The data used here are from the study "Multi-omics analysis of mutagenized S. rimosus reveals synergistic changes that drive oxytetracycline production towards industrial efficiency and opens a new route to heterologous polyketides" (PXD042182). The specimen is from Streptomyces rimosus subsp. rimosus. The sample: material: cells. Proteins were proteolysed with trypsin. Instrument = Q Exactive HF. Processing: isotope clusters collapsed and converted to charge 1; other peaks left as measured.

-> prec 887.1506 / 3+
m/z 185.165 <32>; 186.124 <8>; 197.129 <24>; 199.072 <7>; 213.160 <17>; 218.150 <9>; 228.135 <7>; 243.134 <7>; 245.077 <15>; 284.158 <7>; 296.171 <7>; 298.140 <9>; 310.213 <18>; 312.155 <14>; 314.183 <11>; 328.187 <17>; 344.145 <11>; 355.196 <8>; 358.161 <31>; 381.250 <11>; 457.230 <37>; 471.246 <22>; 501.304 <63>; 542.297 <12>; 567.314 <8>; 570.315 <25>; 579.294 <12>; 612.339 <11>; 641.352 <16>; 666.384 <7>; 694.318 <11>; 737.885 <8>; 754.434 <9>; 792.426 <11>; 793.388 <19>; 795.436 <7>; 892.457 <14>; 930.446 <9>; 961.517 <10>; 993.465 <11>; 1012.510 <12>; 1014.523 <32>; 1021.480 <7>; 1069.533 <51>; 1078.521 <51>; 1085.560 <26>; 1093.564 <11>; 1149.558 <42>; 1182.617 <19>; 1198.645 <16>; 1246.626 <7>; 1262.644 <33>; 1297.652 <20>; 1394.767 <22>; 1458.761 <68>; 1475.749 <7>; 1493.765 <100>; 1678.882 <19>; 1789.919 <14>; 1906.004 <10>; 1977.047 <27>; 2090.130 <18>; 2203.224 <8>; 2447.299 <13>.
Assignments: y2 +AK (218.150) | y5 +PSV (501.304) | y7 +YQ (792.426) | y9 +GY (1012.510) | y10 +G (1069.533) | y11 +I (1182.617) | y12 +D (1297.652) | y14 +PV (1493.765) | y16 +GK (1678.882) | y18 +VQ (1906.004) | y19 +A (1977.047) | y20 +I (2090.130) | y21 +L (2203.224) | y23 +DE (2447.299) | b2 +IV (213.160) | b3 +D (328.187) | b4 +E (457.230) | b5 +L (570.315) | b7 +IA (754.434) | y6-NH3 (612.339) | y14-H2O (1475.749) | y17-NH3 (1789.919) | a2 (185.165) | int GK (186.124) | int PV (197.129) | int VQ (228.135) | int EL (243.134) | int DE (245.077) | int PVD (312.155) | int QGK (314.183) | int VDE (344.145) | int PSVA (355.196) | int DEL (358.161) | int DELI (471.246)
Putative peptide: IVDELIAVQGKPVDIGGYYQPSVAK (99%)
Mods: none; Chemical formula: C122H195N29O37; Precursor mass error: +1.2 ppm; Explained intensity: 58%; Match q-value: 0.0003; Protein's organism: Streptomyces rimosus; Precursor neutral mass: 2658.430 Da